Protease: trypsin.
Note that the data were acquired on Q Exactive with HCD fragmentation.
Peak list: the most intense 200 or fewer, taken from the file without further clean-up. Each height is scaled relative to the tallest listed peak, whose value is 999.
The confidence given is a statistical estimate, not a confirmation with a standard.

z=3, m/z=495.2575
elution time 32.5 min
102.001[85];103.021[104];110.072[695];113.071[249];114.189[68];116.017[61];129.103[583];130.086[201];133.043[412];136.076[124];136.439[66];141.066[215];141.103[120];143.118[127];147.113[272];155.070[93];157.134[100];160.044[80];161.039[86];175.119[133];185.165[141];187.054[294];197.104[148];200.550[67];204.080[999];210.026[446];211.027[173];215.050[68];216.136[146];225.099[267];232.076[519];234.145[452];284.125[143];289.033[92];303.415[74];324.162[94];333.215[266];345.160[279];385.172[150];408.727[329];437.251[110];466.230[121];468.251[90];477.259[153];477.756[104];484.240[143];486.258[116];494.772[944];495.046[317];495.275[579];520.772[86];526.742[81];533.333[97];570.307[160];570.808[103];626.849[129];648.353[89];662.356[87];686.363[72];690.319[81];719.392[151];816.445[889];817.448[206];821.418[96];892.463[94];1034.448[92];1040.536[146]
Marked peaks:
m/z 147.113: y1
m/z 234.145: y2
m/z 333.215: y3
m/z 533.333: y5
m/z 648.353: y6
m/z 719.392: y7
m/z 816.445: y8
m/z 408.727: y8++
m/z 477.259: y9++
m/z 1040.536: y10
m/z 520.772: y10++
m/z 570.307: y11++
m/z 626.849: y12++
m/z 232.076: b2
m/z 345.160: b3
m/z 526.742: b10++
m/z 129.103: y1-H2O
m/z 130.086: y1-NH3
m/z 216.136: y2-H2O
m/z 468.251: y9-H2O++
m/z 133.043: a1
m/z 204.080: a2
m/z 197.104: internal-SH-CO
m/z 225.099: internal-SH
m/z 284.125: internal-PAD
m/z 385.172: internal-PADT
m/z 437.251: internal-IVSH
m/z 484.240: internal-PADTV
m/z 110.072: imm H
m/z 570.808: y11++ iso1
m/z 817.448: y8 iso1
Top candidate: C(+57.02)AIVSHPADTVVSK
P(correct): 0.99
Chemical formula: C63H106N18O21S | Monoisotopic mass: 1482.7501 Da | Mass error: +0.4 ppm | Intensity explained: 59% | Cleavages seen: 12 of 13 | Observed mass: 1482.751 Da